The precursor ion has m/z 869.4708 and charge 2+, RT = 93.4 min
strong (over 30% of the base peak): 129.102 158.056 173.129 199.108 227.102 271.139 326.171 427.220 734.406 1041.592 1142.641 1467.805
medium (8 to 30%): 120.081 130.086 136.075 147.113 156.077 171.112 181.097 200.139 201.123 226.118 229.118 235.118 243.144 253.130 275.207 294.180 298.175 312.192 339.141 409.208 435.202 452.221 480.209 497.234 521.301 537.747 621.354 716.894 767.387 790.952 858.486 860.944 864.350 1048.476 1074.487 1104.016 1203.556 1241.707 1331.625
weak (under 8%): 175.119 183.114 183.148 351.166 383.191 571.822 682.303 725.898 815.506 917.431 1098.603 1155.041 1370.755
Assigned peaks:
- 147.113: y1 +K
- 275.207: y2 +K
- 815.506: y7
- 1041.592: y9 +PE
- 521.301: y9²⁺
- 1142.641: y10 +T
- 571.822: y10²⁺
- 1241.707: y11 +V
- 621.354: y11²⁺
- 1370.755: y12 +E
- 1467.805: y13 +P
- 734.406: y13²⁺
- 790.952: y14²⁺ +L
- 158.056: b1 +[Carbamyl]-N
- 271.139: b2 +L
- 497.234: b4 +PE
- 129.102: y1-H2O
- 130.086: y1-NH3
- 725.898: y13-NH3²⁺
- 253.130: b2-H2O
- 351.166: b3-NH3
- 480.209: b4-NH3
- 243.144: a2
- 171.112: internal-TP-CO
- 173.129: internal-VT-CO
- 181.097: internal-TP-H2O
- 183.114: internal-VT-H2O
- 199.108: internal-TP
- 201.123: internal-VT
- 227.102: internal-PE
- 229.118: internal-EV
- 298.175: internal-VTP
- 326.171: internal-PEV
- 427.220: internal-PEVT
Candidates:
1. [Carbamyl]-NLPEVTPEALEQVKK - 70%
2. other - 30%
Measured neutral mass: 1736.927 Da

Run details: Sample from Nematostella vectensis. Enzyme used for proteolysis: trypsin. Instrument = Q Exactive; fragmentation = HCD.